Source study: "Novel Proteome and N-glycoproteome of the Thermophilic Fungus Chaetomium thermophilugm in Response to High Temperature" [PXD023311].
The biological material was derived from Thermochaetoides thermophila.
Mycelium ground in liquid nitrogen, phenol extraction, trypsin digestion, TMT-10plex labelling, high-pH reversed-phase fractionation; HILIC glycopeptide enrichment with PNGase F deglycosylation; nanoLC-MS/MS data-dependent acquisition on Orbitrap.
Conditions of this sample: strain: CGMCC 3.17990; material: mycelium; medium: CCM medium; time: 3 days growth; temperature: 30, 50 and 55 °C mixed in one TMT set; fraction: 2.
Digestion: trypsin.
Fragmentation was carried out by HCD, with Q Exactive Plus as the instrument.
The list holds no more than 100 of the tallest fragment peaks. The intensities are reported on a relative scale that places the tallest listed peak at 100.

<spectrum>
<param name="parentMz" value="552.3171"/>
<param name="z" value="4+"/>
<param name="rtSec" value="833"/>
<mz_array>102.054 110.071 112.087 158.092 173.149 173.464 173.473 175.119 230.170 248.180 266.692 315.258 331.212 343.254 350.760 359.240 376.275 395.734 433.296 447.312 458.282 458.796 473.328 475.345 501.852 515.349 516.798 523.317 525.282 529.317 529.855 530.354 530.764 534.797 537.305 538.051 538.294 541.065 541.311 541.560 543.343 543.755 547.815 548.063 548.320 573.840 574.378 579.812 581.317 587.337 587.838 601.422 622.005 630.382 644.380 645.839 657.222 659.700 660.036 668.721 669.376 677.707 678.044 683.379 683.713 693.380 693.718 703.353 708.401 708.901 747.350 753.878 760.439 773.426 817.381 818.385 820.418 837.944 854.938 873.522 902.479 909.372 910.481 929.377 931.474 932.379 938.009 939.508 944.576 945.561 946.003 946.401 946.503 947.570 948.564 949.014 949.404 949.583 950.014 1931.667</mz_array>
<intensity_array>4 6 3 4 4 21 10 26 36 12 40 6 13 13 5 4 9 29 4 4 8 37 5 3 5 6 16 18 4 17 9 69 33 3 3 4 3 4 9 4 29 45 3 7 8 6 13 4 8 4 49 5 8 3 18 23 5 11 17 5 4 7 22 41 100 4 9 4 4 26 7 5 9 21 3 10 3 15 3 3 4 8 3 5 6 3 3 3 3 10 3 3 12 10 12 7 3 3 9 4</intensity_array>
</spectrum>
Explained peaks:
175.119,y(1)
266.692,y(2)++
331.212,y(3)++
395.734,y(4)++
516.798,y(6)++
581.317,y(7)++
645.839,y(8)++
703.353,y(9)++
753.878,y(10)++
622.005,y(11)+++
343.254,b(1)
350.760,b(2)++
458.796,b(4)++
523.317,b(5)++
587.838,b(6)++
644.380,b(7)++
708.901,b(8)++
773.426,b(9)++
837.944,b(10)++
158.092,y(1)-NH3
515.349,y(2)-NH3
902.479,y(5)-NH3
315.258,a(1)
547.815,p-H2O++++
548.063,p-NH3++++
102.054,imm E
112.087,imm R-NH3
230.170,cleaved tag
Candidates, best first:
1) [TMT6plex]-IK[TMT6plex]TDEEIEEEK[TMT6plex]R | very high, 99%
Modified residues: a TMT 6/10/11-plex tag on the N-terminus, a TMT 6/10/11-plex tag on K2 and a TMT 6/10/11-plex tag on K11
Chemical formula: C87[13C]12H167N20[15N]3O32
Monoisotopic mass: 2205.2461 Da
Protein: Uncharacterized protein (CTHT_0002860, G0RZG3)
Organism: Chaetomium thermophilum
Neutral mass: 2205.239 Da
Stretches of unproven order: none